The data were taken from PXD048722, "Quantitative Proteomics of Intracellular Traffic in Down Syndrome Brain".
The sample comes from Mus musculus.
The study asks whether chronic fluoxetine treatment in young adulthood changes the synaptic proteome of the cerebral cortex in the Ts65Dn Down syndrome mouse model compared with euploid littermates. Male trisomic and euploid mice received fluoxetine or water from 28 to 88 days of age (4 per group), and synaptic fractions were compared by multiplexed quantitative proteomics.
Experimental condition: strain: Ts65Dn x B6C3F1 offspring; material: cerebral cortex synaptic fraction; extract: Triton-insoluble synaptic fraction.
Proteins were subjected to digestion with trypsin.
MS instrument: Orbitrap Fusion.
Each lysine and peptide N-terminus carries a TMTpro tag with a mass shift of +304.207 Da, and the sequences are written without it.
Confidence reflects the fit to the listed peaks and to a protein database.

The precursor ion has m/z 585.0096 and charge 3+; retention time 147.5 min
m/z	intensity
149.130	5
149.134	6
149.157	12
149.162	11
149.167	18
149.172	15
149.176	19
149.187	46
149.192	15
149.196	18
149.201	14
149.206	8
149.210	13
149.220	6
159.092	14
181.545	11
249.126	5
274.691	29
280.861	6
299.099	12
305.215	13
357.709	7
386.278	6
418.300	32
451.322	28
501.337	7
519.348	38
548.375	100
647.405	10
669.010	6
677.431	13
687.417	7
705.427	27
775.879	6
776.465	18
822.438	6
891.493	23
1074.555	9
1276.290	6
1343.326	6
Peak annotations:
451.322 y1
548.375 y2
274.691 y2++
418.300 b1
519.348 b2
705.427 b3
776.465 b4
891.493 b5
501.337 b2-H2O
687.417 b3-H2O
1074.555 b7-H2O
677.431 a3
159.092 imm. W
305.215 intact tag
Peptide: ITWADNSLPK
Estimated probability: 99%
Next best: none in contention
Elemental formula: C68[13C]14H131N15[15N]4O22
Calculated mass: 1752.0067 Da
Error: +0.1 ppm
From protein: Neogenin (Neo1, P97798)
Species: Mus musculus
Observed mass: 1752.007 Da